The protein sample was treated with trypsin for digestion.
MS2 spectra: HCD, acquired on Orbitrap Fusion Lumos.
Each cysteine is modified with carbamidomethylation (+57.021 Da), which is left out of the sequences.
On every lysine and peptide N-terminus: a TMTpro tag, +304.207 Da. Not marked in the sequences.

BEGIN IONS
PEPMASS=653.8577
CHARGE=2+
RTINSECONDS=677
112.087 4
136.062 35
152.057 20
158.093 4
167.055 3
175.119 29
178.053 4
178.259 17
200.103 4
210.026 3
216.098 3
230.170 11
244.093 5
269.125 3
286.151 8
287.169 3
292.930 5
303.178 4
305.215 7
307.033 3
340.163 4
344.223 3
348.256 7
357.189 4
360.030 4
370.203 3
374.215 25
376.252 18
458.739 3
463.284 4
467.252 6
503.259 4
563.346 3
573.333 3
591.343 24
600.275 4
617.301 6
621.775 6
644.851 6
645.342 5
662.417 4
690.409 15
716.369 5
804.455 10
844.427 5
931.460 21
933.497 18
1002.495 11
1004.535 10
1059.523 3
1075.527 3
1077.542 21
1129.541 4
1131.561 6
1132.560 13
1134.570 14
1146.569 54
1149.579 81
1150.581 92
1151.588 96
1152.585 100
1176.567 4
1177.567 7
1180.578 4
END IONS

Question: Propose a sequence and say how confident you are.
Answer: ASQVNEAQR, probability 99%

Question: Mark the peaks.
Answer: 175.119 (y1) | 303.178 (y2) | 374.215 (y3) | 503.259 (y4) | 617.301 (y5) | 716.369 (y6) | 844.427 (y7) | 931.460 (y8) | 376.252 (b1) | 463.284 (b2) | 591.343 (b3) | 690.409 (b4) | 804.455 (b5) | 933.497 (b6) | 1004.535 (b7) | 158.093 (y1-NH3) | 286.151 (y2-NH3) | 357.189 (y3-NH3) | 600.275 (y5-NH3) | 573.333 (b3-H2O) | 348.256 (a1) | 563.346 (a3) | 662.417 (a4) | 644.851 (precursor-H2O²⁺) | 645.342 (precursor-NH3²⁺) | 112.087 (imm. R-NH3) | 305.215 (intact tag)

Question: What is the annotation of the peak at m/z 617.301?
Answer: The ion at m/z 617.301 is y5, corresponding to the last 5 residues (NEAQR), charge 1+.

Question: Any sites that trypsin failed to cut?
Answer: Count: 0.

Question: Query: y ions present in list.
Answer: y1, y2, y3, y4, y5, y6, y7 and y8.